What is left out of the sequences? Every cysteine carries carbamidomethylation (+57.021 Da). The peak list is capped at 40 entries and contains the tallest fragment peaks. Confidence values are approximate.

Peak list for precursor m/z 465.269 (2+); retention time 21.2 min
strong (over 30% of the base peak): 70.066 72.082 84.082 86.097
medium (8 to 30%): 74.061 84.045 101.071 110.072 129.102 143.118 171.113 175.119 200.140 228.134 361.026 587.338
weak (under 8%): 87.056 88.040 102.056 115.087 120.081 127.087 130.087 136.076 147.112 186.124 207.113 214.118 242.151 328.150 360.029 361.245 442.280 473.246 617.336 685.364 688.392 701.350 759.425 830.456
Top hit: VAATPETIK (near certain, 99%)
Molecular formula: C41H72N10O14 | Monoisotopic mass: 928.5229 Da | Bond coverage: 6 of 8 | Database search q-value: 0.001 | Measured neutral mass: 928.523 Da
Assigned peaks:
- imm P, 70.066
- imm V, 72.082
- imm T, 74.061
- imm E-H2O, 84.045
- imm K-NH3, 84.082
- imm L/I, 86.097
- imm E, 102.056
- y1-H2O, 129.102
- y1-NH3, 130.087
- a2, 143.118
- y1, 147.112
- b2, 171.113
- b3, 242.151
- int TPE, 328.150
- y3, 361.245
- y5, 587.338
- y6, 688.392
- y7, 759.425
- y8, 830.456

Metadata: Cleavage enzyme: trypsin. Fragmentation was carried out by HCD, with Q Exactive HF as the instrument.